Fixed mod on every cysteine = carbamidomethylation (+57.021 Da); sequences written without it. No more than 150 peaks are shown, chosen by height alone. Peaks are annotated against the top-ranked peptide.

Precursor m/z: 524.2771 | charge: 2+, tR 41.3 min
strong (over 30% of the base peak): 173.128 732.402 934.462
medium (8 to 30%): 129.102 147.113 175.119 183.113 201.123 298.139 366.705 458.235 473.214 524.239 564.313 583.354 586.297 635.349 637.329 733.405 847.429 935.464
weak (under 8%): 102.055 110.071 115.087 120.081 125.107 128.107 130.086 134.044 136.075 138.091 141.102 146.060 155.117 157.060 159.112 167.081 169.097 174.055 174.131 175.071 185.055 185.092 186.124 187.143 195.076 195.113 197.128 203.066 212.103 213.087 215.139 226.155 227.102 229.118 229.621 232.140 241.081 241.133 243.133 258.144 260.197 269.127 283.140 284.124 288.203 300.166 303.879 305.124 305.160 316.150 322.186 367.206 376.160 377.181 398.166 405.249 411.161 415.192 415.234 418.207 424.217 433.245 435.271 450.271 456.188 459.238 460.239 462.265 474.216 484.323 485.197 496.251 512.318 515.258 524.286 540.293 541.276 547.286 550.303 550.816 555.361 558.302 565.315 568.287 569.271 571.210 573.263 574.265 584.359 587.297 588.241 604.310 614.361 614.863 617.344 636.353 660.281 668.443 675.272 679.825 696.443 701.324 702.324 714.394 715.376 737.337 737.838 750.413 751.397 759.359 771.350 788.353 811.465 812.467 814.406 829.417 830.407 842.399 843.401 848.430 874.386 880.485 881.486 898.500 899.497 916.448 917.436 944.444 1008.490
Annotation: {"129.102": "y1-H2O", "130.086": "y1-NH3", "141.102": "int. PA-CO", "147.113": "y1", "169.097": "int. PA", "173.128": "a2", "174.131": "a2 isotope", "175.071": "int. SD-CO", "183.113": "b2-H2O", "185.055": "int. SD-H2O", "185.092": "int. DP-CO", "201.123": "b2", "203.066": "int. SD", "213.087": "int. DP", "260.197": "y2", "283.140": "int. PAN", "284.124": "int. DPA", "298.139": "b3-H2O", "305.124": "int. NW[Trp->Kynurenin]", "316.150": "b3", "366.705": "y6++", "367.206": "y6++ isotope", "376.160": "int. ANW[Trp->Kynurenin]", "398.166": "int. DPAN", "418.207": "int. NW[Trp->Kynurenin]L", "424.217": "y7++", "433.245": "y3-NH3", "450.271": "y3", "473.214": "int. PANW[Trp->Kynurenin]", "474.216": "int. PANW[Trp->Kynurenin] isotope", "547.286": "y4-NH3", "564.313": "y4", "565.315": "y4 isotope", "586.297": "int. PANW[Trp->Kynurenin]L", "587.297": "int. PANW[Trp->Kynurenin]L isotope", "635.349": "y5", "636.353": "y5 isotope", "715.376": "y6-NH3", "732.402": "y6", "733.405": "y6 isotope", "788.353": "b7", "829.417": "y7-H2O", "830.407": "y7-NH3", "847.429": "y7", "848.430": "y7 isotope", "916.448": "y8-H2O", "917.436": "y8-NH3", "934.462": "y8", "935.464": "y8 isotope"}
Proposed sequence: LSDPANW[Trp->Kynurenin]LK
Estimated probability: 0.90
Other candidates: none close
Elemental formula: C47H74N12O15
Mass error: -0.0 ppm
Explained intensity: 61%
Bond coverage: 8 of 8
Source protein: Cadherin-2 (CDH2, P19022)
Taxon: Homo sapiens
Precursor neutral mass: 1046.540 Da

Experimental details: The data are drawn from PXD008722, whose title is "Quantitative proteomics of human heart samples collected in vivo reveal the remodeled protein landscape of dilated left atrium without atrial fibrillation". Sample: Homo sapiens. Sample conditions: material: right atrium biopsy; clinical group: mitral valve regurgitation; fraction: 12. Digestion: trypsin. MS/MS on Q Exactive, fragmentation by HCD.